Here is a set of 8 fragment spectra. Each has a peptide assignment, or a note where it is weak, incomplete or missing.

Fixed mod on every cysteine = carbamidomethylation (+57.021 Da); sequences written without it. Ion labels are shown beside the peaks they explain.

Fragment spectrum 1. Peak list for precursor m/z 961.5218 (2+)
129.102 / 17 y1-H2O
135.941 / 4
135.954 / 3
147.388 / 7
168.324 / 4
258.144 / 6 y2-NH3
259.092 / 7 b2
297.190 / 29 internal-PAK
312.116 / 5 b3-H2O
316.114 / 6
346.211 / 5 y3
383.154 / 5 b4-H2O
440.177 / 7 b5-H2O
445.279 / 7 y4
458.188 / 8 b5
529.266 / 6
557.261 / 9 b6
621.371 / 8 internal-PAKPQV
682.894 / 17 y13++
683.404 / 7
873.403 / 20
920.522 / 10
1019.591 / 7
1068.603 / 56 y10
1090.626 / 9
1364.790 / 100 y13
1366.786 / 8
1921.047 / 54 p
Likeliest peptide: EEAAGVPAKPQVLADVAQK at M+1, strong, 90%
Calculated monoisotopic mass: 1920.0316 Da; Cleavages seen: 6 of 18; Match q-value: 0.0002

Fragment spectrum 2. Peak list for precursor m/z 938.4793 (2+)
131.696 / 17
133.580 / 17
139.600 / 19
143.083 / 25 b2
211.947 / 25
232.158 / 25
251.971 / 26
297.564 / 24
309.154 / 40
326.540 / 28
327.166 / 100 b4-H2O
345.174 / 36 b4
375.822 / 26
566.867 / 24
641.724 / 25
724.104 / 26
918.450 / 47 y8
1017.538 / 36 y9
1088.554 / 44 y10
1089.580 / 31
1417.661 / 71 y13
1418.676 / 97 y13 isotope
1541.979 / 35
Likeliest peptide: AATTIAEEAVDQLQASEK at M+1, strong, 90%
Calculated monoisotopic mass: 1873.9269 Da; Cleavages seen: 6 of 17; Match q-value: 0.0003

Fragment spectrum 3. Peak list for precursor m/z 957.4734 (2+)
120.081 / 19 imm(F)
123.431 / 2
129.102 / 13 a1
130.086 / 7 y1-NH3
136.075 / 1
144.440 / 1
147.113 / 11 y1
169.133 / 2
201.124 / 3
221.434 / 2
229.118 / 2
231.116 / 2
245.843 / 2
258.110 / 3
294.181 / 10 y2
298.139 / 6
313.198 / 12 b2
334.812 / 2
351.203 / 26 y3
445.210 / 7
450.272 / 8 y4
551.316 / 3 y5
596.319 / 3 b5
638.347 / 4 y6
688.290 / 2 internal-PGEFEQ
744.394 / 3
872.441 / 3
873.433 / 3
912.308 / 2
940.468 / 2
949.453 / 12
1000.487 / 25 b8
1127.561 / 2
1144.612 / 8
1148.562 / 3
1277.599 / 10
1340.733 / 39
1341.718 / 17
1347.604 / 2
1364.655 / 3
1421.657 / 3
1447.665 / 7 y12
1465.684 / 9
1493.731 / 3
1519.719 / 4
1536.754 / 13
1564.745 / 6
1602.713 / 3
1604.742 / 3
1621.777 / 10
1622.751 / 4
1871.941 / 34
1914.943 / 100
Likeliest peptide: (+43.01)-LRPGEFEQFESTVGFK, strong, 85%
Calculated monoisotopic mass: 1912.9319 Da; Precursor error: +0.2 ppm; Cleavages seen: 10 of 15; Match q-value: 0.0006

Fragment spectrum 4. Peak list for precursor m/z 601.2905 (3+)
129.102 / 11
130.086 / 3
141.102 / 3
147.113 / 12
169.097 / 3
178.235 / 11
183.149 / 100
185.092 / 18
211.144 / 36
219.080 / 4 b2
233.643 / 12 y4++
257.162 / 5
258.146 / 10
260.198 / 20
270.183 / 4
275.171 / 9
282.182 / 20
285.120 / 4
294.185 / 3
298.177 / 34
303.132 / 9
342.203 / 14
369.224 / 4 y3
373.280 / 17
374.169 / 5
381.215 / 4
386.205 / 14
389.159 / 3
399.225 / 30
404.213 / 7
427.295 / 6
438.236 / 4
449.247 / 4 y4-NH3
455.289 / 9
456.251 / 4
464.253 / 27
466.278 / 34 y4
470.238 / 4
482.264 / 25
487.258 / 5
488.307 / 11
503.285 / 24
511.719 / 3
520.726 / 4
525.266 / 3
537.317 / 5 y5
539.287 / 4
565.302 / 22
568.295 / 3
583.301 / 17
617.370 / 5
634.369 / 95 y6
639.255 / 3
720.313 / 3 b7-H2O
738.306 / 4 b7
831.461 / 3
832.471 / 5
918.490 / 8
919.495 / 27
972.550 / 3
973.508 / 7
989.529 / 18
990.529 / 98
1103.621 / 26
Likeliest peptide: M(+15.99)AN(+0.98)GFTVSNTQPAPPPR, weak, 40%

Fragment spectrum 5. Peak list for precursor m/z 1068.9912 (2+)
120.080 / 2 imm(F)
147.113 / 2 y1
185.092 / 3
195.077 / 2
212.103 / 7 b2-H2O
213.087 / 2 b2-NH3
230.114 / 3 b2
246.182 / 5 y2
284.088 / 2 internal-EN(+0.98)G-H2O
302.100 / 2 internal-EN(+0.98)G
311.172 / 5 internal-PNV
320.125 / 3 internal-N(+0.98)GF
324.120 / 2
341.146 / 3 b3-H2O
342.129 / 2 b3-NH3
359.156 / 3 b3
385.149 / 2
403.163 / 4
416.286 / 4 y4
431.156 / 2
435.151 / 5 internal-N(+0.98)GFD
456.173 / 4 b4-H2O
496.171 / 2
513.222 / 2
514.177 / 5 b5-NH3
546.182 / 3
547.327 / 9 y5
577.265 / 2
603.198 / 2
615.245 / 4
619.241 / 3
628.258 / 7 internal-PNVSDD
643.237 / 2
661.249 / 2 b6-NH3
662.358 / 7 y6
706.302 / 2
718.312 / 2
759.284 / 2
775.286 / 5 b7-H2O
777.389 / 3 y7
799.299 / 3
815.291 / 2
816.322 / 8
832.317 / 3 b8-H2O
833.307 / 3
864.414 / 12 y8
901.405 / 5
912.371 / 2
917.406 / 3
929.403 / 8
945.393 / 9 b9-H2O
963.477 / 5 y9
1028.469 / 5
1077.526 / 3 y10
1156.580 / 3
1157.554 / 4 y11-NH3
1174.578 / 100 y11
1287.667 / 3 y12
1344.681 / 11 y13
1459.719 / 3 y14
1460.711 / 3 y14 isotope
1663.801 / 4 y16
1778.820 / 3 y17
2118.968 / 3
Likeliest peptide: QTEN(+0.98)GFDGIPNVSDDMGIVK, strong, 90%
Calculated monoisotopic mass: 2135.9681 Da; Precursor error: -0.1 ppm; Cleavages seen: 16 of 19

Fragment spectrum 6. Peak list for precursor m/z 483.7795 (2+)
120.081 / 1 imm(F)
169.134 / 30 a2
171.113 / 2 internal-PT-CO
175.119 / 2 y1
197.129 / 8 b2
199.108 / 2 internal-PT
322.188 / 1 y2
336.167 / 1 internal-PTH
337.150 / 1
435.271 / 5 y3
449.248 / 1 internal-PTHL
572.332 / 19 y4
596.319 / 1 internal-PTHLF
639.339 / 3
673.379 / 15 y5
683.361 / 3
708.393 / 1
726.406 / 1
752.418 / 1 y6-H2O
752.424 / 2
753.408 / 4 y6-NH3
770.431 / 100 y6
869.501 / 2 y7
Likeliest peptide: PVPTHLFR, very strong, 99%
Calculated monoisotopic mass: 965.5447 Da; Precursor error: -0.2 ppm; Cleavages seen: 7 of 7; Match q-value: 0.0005

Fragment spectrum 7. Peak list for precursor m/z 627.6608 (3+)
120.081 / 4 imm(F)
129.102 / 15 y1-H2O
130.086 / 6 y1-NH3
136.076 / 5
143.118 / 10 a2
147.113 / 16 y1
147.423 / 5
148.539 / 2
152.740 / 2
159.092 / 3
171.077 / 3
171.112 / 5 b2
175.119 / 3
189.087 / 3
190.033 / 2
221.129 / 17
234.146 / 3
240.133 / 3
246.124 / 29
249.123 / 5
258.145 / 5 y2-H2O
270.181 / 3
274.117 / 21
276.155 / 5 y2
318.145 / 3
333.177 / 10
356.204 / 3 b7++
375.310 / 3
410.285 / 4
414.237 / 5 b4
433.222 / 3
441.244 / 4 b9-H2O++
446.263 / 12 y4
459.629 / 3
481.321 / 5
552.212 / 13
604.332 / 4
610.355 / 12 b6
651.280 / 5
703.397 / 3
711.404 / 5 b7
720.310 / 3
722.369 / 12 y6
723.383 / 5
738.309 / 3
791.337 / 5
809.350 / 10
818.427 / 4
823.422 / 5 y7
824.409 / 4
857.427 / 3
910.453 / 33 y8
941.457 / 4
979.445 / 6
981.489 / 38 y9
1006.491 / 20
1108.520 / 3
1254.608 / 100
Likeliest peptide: AVKDPVTSTASTFEAVEK at M+1, very strong, 99%
Calculated monoisotopic mass: 1878.9575 Da; Cleavages seen: 11 of 17; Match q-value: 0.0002

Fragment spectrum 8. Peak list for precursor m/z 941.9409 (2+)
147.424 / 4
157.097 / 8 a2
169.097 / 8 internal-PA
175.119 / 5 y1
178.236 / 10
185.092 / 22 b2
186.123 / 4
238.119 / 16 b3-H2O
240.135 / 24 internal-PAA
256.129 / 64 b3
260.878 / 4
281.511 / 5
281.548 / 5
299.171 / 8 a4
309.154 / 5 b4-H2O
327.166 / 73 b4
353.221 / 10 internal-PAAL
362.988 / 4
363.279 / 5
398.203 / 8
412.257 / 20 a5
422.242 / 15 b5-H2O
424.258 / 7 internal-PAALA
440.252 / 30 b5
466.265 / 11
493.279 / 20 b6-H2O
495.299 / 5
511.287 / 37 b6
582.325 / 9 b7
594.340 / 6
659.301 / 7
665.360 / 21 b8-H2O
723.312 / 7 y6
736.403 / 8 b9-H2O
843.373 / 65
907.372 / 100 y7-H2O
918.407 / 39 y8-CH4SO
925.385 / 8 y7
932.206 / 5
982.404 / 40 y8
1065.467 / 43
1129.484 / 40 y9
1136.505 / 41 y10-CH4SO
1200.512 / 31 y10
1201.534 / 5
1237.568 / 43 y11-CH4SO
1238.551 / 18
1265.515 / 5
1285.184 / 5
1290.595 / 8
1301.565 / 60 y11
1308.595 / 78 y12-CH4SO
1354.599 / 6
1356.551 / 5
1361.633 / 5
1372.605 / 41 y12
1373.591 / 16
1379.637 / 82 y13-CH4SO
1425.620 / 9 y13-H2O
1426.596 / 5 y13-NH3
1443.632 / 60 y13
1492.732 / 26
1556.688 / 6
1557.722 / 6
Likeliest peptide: SPAALAATAFGW(+15.99)TGNM(+15.99)ER, strong, 90%
Calculated monoisotopic mass: 1881.8679 Da; Precursor error: -0.4 ppm; Cleavages seen: 12 of 17; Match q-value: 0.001

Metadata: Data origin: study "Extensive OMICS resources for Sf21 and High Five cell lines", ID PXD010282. The study covers Spodoptera frugiperda and Trichoplusia ni. The protein sample was treated with trypsin for digestion. The peak lists were processed by MaxQuant, which moves fragments of known charge to their 1+ m/z.